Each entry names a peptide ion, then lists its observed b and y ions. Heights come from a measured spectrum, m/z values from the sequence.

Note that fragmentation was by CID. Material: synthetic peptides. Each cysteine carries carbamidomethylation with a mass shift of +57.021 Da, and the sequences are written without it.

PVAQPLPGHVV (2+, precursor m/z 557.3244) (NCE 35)
* 498.7849 100% "b10^2"
* 449.2507 65% "b9^2"
* 718.4246 51% "y7"
* 508.2878 46% "y5"
* 396.2242 23% "b4"
* 917.5203 20% "y9"
* 606.3610 19% "b6"
* 197.1284 7% "b2"
* 268.1656 6% "b3"
* 897.4941 6% "b9"
* 411.2350 5% "y4"
* 493.2769 3% "b5"
* 217.1547 2% "y2"
* 354.2136 2% "y3"
* 423.7452 2% "y8^2"
* 621.3719 2% "y6"
* 703.4138 2% "b7"
* 760.4352 2% "b8"
* 846.4832 2% "y8"
* 459.2638 1% "y9^2"
* 996.5625 1% "b10"

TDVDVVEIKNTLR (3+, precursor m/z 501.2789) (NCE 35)
* 643.3774 100% "y11^2"
* 593.8431 36% "y10^2"
* 536.3297 12% "y9^2"
* 700.8908 12% "y12^2"
* 217.0819 11% "b2"
* 486.7955 8% "y8^2"
* 372.7400 4% "y6^2"
* 316.1503 3% "b3"
* 629.3141 3% "b6"
* 288.2030 2% "y2"
* 437.2613 2% "y7^2"
* 431.1772 1% "b4"
* 530.2457 1% "b5"

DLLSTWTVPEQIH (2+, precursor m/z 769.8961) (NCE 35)
* 623.3148 100% "y5"
* 916.4775 23% "b8"
* 823.4308 21% "y7"
* 722.3832 15% "y6"
* 1009.5101 11% "y8"
* 716.3614 7% "b6"
* 817.4091 6% "b7"
* 1197.5898 5% "y10"
* 655.8406 4% "y11^2"
* 1110.5579 4% "y9"
* 342.2024 2% "b3"
* 429.2344 1% "b4"
* 712.3826 1% "y12^2"

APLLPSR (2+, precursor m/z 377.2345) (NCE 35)
* 341.7159 100% "y6^2"
* 359.2037 92% "y3"
* 585.3719 53% "y5"
* 472.2878 37% "y4"
* 395.2653 31% "b4"
* 282.1812 18% "b3"
* 169.0972 16% "b2"
* 175.1190 8% "y1"
* 293.1896 4% "y5^2"
* 579.3501 4% "b6"
* 682.4246 2% "y6"
* 262.1510 1% "y2"

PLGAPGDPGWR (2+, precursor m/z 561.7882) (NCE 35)
* 515.2725 100% "y4"
* 784.3737 100% "y7"
* 608.3038 63% "b7"
* 339.2027 41% "b4"
* 912.4323 32% "y9"
* 268.1656 21% "b3"
* 211.1441 7% "b2"
* 392.6905 4% "y7^2"
* 855.4108 4% "y8"
* 513.2618 3% "y10^2"
* 687.3209 3% "y6"
* 436.2554 2% "b5"
* 493.2769 2% "b6"
* 1025.5164 2% "y10"
* 428.2090 1% "y8^2"
* 630.2994 1% "y5"